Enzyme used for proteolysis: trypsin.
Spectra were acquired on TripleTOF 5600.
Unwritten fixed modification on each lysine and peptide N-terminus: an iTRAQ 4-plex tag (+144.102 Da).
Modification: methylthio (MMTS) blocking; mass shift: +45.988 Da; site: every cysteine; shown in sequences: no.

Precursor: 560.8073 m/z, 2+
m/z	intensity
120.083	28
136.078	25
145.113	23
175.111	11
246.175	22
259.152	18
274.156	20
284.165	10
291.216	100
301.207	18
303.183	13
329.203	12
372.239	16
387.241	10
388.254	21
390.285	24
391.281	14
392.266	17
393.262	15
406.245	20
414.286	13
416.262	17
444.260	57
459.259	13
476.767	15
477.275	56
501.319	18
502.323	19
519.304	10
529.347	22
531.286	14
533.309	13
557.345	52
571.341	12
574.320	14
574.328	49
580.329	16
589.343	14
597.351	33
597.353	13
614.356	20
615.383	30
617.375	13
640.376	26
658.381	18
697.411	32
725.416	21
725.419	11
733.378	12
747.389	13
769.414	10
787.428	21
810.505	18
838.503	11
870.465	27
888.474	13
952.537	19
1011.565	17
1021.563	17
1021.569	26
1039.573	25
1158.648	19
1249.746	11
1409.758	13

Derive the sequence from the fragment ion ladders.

Precursor record: m/z 560.8073 | charge 2+ | neutral mass 1119.600 Da.

b series (read from the N-terminus; start 1.007, a proton):
b1 274.156: +273.149 = E with the terminal +144.10
b2 387.241: +113.085 = L/I
b3 444.260: +57.019 = G
b4 557.345: +113.085 = L/I
b5 658.381: +101.036 = T
b6 787.428: +129.047 = E
b7 888.474: +101.046 = T
From the final b ion to the full peptide (MH+, water subtracted): 214.12 = maybe L/I + T; order not shown

Reading, N- to C-terminus: ELGLTET{214.12} (unresolved stretches are given as masses). Any L could be I.

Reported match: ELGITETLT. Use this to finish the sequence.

The gap of 214.12 is LT, calculated 214.132.
Its calculated mass is 1119.615 Da, and the precursor gives 1119.600.

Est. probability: 99%
Ion assignments: 274.156 [b1+], 387.241 [b2+], 416.262 [a3+], 444.260 [b3+], 529.347 [a4+], 557.345 [b4+], 640.376 [b5-H2O+], 658.381 [b5+], 769.414 [b6-H2O+], 787.428 [b6+], 870.465 [b7-H2O+], 888.474 [b7+]